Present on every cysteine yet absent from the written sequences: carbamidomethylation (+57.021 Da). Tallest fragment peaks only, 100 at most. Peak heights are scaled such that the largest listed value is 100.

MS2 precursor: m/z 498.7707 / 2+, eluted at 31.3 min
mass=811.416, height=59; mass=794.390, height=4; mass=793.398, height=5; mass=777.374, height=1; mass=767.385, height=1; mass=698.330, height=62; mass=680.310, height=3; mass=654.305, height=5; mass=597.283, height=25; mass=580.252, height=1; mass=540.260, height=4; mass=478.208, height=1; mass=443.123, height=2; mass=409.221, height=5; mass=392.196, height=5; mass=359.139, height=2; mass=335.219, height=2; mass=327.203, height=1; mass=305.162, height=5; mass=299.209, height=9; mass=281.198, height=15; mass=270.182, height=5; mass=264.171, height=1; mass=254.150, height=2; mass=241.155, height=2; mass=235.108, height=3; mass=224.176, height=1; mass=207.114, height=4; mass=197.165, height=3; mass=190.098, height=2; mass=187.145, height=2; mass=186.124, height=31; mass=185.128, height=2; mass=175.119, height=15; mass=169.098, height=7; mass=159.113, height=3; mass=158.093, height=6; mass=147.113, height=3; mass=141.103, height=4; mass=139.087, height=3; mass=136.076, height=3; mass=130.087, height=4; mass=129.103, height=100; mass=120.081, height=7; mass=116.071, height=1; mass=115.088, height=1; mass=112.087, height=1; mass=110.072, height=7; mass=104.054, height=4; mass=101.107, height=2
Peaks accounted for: y1 +R = 175.119, y3 +SF = 409.221, y4 +M = 540.260, y5 +G = 597.283, y6 +T = 698.330, y7 +L = 811.416, b2 +GK = 186.124, b3 +L = 299.209, y1-NH3 = 158.093, y2-NH3 = 305.162, y3-NH3 = 392.196, y5-NH3 = 580.252, y7-H2O = 793.398, y7-NH3 = 794.390, b2-NH3 = 169.098, b3-H2O = 281.198, int SF-CO = 207.114, int SF = 235.108, Imm-K = 101.107, Imm-M = 104.054, Imm-R-NH3 = 112.087, Imm-F = 120.081
Interpretation: GKLTGMSFR
Estimated probability: 99%
PTMs: none | Calculated mass: 995.5222 Da | Error: +4.6 ppm | Bond coverage: 6 of 8 | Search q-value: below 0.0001 | Order not fixed by the main ion series: G1-K2, S7-F8

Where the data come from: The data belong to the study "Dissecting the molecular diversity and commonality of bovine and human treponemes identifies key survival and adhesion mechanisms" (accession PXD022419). Recorded for this sample: material: cell pellet. Protein cleavage by trypsin. Spectra from Q Exactive.